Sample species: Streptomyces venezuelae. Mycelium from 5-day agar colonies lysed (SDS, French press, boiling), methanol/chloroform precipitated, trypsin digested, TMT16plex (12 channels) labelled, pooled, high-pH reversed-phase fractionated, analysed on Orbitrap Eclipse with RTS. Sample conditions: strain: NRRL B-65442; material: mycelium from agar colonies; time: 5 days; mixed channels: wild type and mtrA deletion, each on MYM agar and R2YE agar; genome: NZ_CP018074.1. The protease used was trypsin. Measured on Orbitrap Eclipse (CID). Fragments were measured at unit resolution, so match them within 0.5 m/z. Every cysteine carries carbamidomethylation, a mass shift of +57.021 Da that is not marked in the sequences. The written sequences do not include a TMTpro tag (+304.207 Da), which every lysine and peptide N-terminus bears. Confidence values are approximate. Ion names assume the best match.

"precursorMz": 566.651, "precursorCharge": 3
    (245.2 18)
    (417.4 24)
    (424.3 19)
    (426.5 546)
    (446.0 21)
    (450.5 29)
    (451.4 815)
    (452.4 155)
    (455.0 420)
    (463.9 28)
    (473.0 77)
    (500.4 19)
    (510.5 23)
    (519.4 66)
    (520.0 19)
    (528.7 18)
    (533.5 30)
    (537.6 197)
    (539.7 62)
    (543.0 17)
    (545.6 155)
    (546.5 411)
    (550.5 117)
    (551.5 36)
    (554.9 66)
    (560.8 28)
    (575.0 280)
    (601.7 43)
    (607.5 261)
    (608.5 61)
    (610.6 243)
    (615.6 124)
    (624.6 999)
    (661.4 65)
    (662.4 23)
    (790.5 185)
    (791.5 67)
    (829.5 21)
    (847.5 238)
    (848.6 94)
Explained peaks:
m/z 624.6: b9 2+
m/z 451.4: y1
m/z 426.5: y5 2+
m/z 455.0: y6 2+
m/z 546.5: b7 2+
m/z 575.0: b8 2+
m/z 607.5: y3
m/z 847.5: b5
m/z 537.6: b7-H2O 2+
m/z 790.5: b4
m/z 452.4: y1 iso1
m/z 615.6: b9-H2O 2+
m/z 550.5: y2
m/z 848.6: b5 iso1
m/z 473.0: b6 2+
m/z 791.5: b4 iso1
m/z 519.4: y7 2+
m/z 661.4: b3
m/z 608.5: y3 iso1
m/z 551.5: y2 iso1
m/z 463.9: b6-H2O 2+
m/z 510.5: y7-H2O 2+
m/z 662.4: b3 iso1
m/z 829.5: b5-H2O
Rank 1: LDQEGPM[Oxidation]GVK - secure
PTMs: oxidation on M7 | Formula: C61[13C]14H126N14[15N]4O23S | Calculated monoisotopic mass: 1696.9315 Da | Matched intensity: 87% | Bond coverage: 7 of 9 | Protein's organism: Streptomyces venezuelae | Residues whose order the peaks leave open: L1-Q3